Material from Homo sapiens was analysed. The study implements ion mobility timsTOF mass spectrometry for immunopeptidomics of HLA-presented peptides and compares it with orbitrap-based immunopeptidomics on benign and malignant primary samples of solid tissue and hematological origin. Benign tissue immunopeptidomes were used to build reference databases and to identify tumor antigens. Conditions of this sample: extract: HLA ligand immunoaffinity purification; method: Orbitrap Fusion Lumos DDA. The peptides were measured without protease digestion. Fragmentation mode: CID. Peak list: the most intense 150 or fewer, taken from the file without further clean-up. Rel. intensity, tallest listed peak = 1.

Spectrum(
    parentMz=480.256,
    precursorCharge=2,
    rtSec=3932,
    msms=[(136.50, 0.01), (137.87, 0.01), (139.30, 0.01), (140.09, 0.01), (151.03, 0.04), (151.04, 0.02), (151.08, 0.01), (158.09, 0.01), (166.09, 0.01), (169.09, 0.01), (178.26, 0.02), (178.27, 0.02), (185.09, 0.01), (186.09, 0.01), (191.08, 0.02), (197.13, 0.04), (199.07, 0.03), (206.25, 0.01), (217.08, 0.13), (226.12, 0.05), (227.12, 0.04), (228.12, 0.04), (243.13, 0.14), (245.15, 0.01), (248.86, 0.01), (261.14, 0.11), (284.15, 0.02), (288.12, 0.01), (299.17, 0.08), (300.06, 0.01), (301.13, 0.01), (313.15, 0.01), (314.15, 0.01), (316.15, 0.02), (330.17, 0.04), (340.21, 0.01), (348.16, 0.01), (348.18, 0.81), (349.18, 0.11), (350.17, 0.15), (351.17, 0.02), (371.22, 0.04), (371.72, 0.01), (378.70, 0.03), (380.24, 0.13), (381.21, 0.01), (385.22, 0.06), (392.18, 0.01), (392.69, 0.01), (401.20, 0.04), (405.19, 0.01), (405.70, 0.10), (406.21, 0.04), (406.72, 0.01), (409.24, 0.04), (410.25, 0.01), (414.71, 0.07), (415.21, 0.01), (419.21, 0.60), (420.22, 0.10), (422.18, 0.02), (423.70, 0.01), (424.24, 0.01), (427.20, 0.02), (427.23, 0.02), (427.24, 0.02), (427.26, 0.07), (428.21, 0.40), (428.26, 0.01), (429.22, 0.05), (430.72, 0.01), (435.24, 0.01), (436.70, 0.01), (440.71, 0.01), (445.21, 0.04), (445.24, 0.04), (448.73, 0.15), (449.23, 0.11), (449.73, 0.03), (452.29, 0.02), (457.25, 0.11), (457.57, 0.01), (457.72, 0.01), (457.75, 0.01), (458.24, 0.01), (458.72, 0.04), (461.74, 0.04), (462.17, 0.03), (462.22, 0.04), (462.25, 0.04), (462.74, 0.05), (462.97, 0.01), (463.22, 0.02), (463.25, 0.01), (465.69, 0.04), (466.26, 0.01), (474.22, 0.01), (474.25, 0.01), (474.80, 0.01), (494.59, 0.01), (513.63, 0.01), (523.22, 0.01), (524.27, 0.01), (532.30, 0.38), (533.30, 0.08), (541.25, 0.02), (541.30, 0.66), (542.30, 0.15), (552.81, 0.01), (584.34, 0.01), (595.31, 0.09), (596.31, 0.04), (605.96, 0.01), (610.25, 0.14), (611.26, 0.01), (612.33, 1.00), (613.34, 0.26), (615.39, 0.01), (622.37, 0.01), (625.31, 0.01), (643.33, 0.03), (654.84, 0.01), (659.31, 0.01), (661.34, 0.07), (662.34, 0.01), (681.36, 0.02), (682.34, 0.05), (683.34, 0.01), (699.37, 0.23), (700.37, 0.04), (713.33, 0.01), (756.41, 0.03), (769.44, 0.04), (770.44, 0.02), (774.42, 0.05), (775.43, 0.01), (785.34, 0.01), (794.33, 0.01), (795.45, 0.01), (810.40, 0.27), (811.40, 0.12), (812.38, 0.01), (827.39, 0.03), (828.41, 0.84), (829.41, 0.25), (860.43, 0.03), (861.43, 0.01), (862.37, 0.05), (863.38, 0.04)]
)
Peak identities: 261.14 [y2 +EI], 348.18 [y3 +S], 419.21 [y4 +A], 532.30 [y5 +I], 661.34 [y6 +E], 774.42 [y7 +L], 186.09 [b2 +NA], 299.17 [b3 +L], 428.21 [b4 +E], 541.30 [b5 +I], 612.33 [b6 +A], 699.37 [b7 +S], 828.41 [b8 +E], 243.13 [y2-H2O], 330.17 [y3-H2O], 401.20 [y4-H2O], 643.33 [y6-H2O], 756.41 [y7-H2O], 524.27 [b5-NH3], 595.31 [b6-NH3], 681.36 [b7-H2O], 682.34 [b7-NH3], 810.40 [b8-H2O], 158.09 [a2], 584.34 [a6], 199.07 [int SE-H2O], 217.08 [int SE], 288.12 [int ASE], 427.26 [int ALEI], 349.18 [y3 M+1], 420.22 [y4 M+1], 429.22 [b4 M+1], 533.30 [y5 M+1], 542.30 [b5 M+1], 596.31 [b6-NH3 M+1], 613.34 [b6 M+1], 662.34 [y6 M+1], 683.34 [b7-NH3 M+1], 700.37 [b7 M+1], 775.43 [y7 M+1], 811.40 [b8-H2O M+1], 829.41 [b8 M+1]
ID: NALEIASEI
Confidence in the match: very high, 99%
Calculated monoisotopic mass: 958.4971 Da; Explained intensity: 72%; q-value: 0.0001; Neutral mass: 958.497 Da; Residues the ladder does not order: N1-A2